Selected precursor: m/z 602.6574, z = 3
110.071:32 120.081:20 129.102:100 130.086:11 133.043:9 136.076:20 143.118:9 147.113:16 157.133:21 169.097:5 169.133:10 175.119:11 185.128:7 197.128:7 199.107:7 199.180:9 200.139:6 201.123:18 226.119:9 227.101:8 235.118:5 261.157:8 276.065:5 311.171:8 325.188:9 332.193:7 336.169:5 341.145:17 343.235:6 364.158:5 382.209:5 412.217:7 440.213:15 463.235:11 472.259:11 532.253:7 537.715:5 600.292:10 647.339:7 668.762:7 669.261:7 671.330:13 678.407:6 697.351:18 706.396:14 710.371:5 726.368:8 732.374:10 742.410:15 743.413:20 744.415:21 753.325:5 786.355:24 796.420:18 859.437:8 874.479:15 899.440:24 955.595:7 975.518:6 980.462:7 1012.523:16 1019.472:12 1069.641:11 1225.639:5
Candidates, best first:
- PVQFPYVTPAPHEPVK - firm
Modifications: none
Calculated monoisotopic mass: 1804.9512 Da
Error: -0.5 ppm
Bonds covered: 9 of 15
Source protein: E3 ubiquitin-protein ligase MGRN1 (Mgrn1, Q9D074)
Location: 67-82
Species: Mus musculus
Neutral mass: 1804.950 Da
Labelled peaks:
110.071  imm. H
120.081  imm. F
129.102  y1-18
130.086  y1-17
136.076  imm. Y
147.113  y1
169.133  a2
197.128  b2
325.188  b3
343.235  y3
472.259  b4
532.253  int PAPHE
706.396  y6
732.374  b6
796.420  y14-18^2
874.479  y8
975.518  y9
1012.523  b9-17

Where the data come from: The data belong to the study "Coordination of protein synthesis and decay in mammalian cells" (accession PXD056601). The sample was sourced from Mus musculus. Protease: trypsin. Fragmentation was carried out by HCD, with Orbitrap Exploris 480 as the instrument.